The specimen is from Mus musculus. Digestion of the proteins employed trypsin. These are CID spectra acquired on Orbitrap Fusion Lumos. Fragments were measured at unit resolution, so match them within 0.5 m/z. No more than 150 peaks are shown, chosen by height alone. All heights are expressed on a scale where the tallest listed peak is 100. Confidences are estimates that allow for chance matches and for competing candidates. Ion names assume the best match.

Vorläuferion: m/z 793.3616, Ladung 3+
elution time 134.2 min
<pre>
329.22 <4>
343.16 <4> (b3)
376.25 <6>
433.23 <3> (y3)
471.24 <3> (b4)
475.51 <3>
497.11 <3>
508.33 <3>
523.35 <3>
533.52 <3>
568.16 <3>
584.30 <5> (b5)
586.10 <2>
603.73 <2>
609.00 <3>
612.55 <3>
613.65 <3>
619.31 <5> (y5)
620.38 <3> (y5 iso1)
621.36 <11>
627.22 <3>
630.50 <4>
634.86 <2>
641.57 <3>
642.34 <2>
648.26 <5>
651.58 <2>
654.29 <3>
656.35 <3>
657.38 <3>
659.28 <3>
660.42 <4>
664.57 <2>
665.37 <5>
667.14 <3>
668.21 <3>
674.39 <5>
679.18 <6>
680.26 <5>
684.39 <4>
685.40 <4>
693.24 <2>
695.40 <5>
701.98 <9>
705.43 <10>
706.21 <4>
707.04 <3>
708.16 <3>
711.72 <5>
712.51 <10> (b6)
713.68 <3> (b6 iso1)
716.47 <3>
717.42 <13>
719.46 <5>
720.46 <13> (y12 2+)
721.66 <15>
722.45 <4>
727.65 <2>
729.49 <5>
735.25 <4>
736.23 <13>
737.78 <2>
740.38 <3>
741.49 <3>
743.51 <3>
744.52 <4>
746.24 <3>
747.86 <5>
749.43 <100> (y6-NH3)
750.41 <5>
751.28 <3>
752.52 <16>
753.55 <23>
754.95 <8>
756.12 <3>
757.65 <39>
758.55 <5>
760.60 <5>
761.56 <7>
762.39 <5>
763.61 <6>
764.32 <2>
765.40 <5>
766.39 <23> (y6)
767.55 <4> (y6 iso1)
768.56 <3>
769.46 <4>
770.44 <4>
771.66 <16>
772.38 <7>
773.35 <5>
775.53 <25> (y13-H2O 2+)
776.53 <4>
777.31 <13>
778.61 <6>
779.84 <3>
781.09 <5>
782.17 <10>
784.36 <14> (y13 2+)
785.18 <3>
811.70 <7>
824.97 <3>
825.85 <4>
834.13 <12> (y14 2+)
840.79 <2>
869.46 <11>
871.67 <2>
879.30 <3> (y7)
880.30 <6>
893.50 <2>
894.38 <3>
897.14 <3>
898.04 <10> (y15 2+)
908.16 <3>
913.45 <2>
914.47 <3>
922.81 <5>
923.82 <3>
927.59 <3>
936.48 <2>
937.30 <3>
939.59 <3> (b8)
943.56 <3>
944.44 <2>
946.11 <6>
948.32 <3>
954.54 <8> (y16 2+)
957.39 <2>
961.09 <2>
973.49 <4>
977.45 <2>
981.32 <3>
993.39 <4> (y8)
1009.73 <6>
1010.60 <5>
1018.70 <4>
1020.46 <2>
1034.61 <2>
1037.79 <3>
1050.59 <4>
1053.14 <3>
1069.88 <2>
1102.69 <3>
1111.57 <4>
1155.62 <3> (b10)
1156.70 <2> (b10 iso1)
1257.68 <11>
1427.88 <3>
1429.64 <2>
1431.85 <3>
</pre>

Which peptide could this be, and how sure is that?
NDLQLQVQSETENLM[Oxidation]DAEER
Match confidence: 99%

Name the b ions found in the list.
b3, b4, b5, b6, b8 and b10.

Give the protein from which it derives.
Myosin, heavy polypeptide 13, skeletal muscle (Myh13, B1AR69), residues 889 to 908.

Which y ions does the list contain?
y3, y5, y6, y7, y8, y12, y13, y14, y15 and y16.